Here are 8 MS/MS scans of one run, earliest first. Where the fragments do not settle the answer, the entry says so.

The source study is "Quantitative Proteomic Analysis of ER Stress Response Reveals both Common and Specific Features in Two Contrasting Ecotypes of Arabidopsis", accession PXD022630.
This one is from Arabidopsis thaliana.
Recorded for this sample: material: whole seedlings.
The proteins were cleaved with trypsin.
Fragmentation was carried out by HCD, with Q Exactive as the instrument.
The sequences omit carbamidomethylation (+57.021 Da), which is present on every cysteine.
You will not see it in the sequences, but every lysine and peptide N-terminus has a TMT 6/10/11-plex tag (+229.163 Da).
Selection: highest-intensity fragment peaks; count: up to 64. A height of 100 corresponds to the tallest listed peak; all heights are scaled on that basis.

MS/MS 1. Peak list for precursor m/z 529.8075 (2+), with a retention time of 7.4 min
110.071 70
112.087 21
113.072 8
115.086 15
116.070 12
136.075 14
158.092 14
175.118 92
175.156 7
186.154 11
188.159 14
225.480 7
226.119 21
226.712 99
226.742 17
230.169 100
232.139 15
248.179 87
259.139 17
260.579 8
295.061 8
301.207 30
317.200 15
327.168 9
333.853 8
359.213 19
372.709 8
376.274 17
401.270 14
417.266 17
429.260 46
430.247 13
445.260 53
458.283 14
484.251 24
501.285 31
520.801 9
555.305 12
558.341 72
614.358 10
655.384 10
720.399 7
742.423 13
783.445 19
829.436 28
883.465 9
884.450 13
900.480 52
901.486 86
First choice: SQLPQTR [95%]
Calculated mass: 1057.6083 Da
Matched intensity: 40%
Identified fragments: 112.087: imm R-NH3; 158.092: y1-NH3; 175.118: y1; 230.169: tag ion; 259.139: y2-NH3; 317.200: b1; 327.168: internal-PQT; 417.266: a2; 445.260: b2; 484.251: y4-NH3; 501.285: y4; 520.801: precursor-H2O^2; 558.341: b3; 614.358: y5; 655.384: b4; 742.423: y6; 783.445: b5

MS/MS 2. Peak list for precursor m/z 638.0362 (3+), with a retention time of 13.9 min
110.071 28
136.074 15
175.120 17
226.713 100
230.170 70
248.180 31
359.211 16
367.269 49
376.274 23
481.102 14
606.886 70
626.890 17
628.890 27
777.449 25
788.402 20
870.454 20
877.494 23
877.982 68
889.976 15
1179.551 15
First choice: EATEGAYIDKK [90%]
Calculated mass: 1911.0922 Da
Matched intensity: 35%
Identified fragments: 136.074: imm Y; 230.170: tag ion; 359.211: b1; 367.269: y2^2; 376.274: y1; 626.890: y7^2; 777.449: y10^2; 788.402: b6

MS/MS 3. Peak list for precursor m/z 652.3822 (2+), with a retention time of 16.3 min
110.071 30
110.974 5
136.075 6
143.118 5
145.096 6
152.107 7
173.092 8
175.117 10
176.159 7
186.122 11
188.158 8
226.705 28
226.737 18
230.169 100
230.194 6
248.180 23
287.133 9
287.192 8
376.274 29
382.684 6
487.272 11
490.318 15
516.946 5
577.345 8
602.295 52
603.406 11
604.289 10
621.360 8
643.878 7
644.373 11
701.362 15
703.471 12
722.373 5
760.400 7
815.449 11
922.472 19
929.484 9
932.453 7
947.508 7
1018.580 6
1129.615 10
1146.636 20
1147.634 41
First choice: GAEDVLNK [95%]
Calculated mass: 1302.7549 Da
Matched intensity: 39%
Identified fragments: 230.169: tag ion; 287.192: b1; 376.274: y1; 487.272: b3; 490.318: y2; 602.295: b4; 603.406: y3; 643.878: precursor-NH3^2; 701.362: b5

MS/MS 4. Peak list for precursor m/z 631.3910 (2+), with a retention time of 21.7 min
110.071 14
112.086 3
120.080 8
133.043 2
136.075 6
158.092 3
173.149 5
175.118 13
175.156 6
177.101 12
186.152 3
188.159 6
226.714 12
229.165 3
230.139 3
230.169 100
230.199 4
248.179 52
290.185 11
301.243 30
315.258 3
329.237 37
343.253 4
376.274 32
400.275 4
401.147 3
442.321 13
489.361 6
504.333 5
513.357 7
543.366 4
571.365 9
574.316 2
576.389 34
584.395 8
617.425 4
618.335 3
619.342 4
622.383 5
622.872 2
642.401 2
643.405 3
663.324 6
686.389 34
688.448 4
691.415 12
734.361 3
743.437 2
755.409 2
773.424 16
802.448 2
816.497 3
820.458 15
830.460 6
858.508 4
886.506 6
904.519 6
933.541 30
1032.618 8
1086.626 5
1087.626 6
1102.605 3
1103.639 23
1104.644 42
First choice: VIEDSLK [80%]; else VLEDSIK [15%]
Leucine and isoleucine cannot be told apart here.
Identified fragments (best match): 230.169: tag ion; 301.243: a1; 329.237: b1; 376.274: y1; 442.321: b2; 489.361: y2; 543.366: a3; 571.365: b3; 576.389: y3; 622.383: precursor-H2O^2; 622.872: precursor-NH3^2; 686.389: b4; 691.415: y4; 755.409: b5-H2O; 773.424: b5; 802.448: y5-H2O; 820.458: y5; 858.508: a6; 886.506: b6; 933.541: y6

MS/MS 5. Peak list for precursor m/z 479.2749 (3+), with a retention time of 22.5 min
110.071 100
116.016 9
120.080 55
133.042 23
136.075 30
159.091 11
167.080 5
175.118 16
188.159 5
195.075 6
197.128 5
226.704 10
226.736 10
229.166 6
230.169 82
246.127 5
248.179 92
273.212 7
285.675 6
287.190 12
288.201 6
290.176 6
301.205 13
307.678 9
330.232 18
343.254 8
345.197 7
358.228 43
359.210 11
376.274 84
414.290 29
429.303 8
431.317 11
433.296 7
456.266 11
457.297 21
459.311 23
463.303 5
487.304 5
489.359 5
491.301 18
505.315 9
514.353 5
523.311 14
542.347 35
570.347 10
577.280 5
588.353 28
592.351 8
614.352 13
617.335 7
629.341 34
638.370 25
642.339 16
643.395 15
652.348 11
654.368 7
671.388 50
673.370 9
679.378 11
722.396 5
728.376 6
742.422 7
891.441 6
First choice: not identified

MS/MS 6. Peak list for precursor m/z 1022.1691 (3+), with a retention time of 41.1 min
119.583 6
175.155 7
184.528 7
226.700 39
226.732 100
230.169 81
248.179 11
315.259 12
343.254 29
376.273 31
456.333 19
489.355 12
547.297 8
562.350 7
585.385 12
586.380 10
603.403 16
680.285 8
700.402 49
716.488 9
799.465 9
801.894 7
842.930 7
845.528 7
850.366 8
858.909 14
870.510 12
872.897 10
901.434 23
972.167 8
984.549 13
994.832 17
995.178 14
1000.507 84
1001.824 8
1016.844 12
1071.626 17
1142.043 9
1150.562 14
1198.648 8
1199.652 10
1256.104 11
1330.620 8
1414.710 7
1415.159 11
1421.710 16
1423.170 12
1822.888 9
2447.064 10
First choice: unassigned

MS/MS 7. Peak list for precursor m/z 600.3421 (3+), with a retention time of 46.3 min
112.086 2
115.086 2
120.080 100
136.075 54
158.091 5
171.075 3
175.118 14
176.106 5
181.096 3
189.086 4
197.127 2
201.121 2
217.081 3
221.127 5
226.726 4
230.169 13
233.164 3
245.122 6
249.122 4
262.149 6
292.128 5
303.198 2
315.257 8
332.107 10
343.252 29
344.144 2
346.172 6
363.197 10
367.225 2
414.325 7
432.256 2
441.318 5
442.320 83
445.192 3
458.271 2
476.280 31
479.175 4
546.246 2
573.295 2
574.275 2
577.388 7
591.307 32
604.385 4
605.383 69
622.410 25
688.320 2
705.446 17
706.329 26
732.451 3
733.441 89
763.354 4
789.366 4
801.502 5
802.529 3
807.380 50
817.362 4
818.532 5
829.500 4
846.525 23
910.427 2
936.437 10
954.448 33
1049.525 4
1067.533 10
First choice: unidentified
A peptide near this m/z would explain some peaks: LVYQLFTDDLTSR [z=3] - 175.118: y1; 262.149: y2; 363.197: y3; 442.320: b2; 476.280: y4; 591.307: y5; 605.383: b3; 706.329: y6; 733.441: b4; 807.380: y7; 846.525: b5; 954.448: y8; 1067.533: y9

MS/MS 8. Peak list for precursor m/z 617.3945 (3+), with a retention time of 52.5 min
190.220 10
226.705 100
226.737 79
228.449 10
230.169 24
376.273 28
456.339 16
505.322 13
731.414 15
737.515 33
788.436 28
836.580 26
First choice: LIPALVIIGPEEK [99%]
Calculated mass: 1849.1694 Da
Matched intensity: 48%
Identified fragments: 230.169: tag ion; 376.273: y1; 456.339: b2; 505.322: y2; 731.414: y4; 737.515: b5; 788.436: y5; 836.580: b6